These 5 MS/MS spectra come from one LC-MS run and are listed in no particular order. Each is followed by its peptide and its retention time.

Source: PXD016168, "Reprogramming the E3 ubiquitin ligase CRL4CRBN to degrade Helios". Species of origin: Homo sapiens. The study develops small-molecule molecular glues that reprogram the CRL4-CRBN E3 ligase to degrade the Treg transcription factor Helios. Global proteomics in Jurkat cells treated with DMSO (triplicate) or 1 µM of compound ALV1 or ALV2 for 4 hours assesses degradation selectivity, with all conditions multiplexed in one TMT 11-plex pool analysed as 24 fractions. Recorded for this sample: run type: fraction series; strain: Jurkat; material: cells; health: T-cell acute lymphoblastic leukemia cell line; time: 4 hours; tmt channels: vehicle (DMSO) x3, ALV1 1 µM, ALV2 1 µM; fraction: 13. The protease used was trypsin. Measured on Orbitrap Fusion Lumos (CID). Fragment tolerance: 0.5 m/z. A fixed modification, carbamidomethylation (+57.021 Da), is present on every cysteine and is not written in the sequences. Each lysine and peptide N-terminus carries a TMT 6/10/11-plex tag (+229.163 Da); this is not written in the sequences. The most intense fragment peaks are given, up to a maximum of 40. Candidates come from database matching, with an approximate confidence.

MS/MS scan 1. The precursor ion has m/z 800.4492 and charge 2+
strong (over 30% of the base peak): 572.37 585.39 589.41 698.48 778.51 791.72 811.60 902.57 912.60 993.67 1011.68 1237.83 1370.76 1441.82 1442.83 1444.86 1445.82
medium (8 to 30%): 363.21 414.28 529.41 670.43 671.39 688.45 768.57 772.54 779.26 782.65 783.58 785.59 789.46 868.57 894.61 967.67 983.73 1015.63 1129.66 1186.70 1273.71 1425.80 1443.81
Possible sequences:
1. PSGNILTVPETSR, probability 99%
Fragment matches:
- 363.21: y3
- 589.41: y5
- 688.45: y6
- 789.46: y7
- 902.57: y8
- 1015.63: y9
- 1129.66: y10
- 1186.70: y11
- 1273.71: y12
- 414.28: b2
- 585.39: b4
- 698.48: b5
- 811.60: b6
- 912.60: b7
- 1011.68: b8
- 1237.83: b10
- 1425.80: b12
- 572.37: y5-NH3
- 772.54: y7-NH3
- 894.61: b7-H2O
- 993.67: b8-H2O
- 983.73: a8
- 670.43: a5 or y6-H2O
- 791.72: prec-H2O^2
Recorded at 83.7 min

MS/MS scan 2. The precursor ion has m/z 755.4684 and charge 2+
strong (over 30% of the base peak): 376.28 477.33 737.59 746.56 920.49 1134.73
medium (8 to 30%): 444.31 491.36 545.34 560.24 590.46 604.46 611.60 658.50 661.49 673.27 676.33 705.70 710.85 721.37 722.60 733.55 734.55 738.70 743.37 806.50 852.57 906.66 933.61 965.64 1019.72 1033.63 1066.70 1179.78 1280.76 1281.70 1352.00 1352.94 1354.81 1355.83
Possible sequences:
1. TITLTFIDK, probability 99%
Fragment matches:
- 376.28: y1
- 491.36: y2
- 604.46: y3
- 852.57: y5
- 965.64: y6
- 1066.70: y7
- 1179.78: y8
- 590.46: y8^2
- 444.31: b2
- 545.34: b3
- 658.50: b4
- 906.66: b6
- 1019.72: b7
- 1134.73: b8
- 733.55: y4-H2O
- 746.56: prec-H2O^2
Recorded at 178.6 min

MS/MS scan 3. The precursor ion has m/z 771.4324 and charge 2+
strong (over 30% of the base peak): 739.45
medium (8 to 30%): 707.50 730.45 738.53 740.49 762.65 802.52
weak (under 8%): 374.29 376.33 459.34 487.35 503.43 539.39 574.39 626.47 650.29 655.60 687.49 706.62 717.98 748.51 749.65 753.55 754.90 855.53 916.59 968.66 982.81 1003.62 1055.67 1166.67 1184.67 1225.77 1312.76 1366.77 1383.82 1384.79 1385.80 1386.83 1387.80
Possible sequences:
1. SGISLDNSYK, probability 99%
Fragment matches:
- 376.33: y1
- 539.39: y2
- 626.47: y3
- 740.49: y4
- 855.53: y5
- 1055.67: y7
- 1225.77: y9
- 374.29: b2
- 487.35: b3
- 574.39: b4
- 687.49: b5
- 802.52: b6
- 916.59: b7
- 1003.62: b8
- 1166.67: b9
- 459.34: a3
- 762.65: prec-H2O^2
Recorded at 71.2 min

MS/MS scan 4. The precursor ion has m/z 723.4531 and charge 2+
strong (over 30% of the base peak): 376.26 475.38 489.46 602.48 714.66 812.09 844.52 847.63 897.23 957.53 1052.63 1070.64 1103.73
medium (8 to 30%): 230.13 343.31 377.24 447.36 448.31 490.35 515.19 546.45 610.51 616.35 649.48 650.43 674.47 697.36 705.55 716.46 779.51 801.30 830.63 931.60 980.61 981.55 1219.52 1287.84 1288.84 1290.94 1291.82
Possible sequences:
1. ISGELDILK, probability 99%
Fragment matches:
- 376.26: y1
- 489.46: y2
- 602.48: y3
- 830.63: y5
- 1103.73: y8
- 343.31: b1
- 616.35: b4
- 844.52: b6
- 957.53: b7
- 1070.64: b8
- 1052.63: b8-H2O
- 714.66: prec-H2O^2
- 377.24: y1 isotope
- 490.35: y2 isotope
Recorded at 159.5 min

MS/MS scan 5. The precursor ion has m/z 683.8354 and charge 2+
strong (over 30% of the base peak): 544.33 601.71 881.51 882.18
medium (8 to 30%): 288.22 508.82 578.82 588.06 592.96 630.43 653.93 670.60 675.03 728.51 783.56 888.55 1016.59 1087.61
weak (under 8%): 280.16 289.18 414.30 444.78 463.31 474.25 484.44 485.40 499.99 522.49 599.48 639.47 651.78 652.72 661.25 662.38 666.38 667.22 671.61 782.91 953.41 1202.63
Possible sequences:
1. AIANECQANF, probability 99%
Fragment matches:
- 280.16: y2
- 639.47: y5
- 882.18: y7
- 953.41: y8
- 414.30: b2
- 485.40: b3
- 599.48: b4
- 728.51: b5
- 888.55: b6
- 1016.59: b7
- 1087.61: b8
- 675.03: prec-H2O^2
Recorded at 70.8 min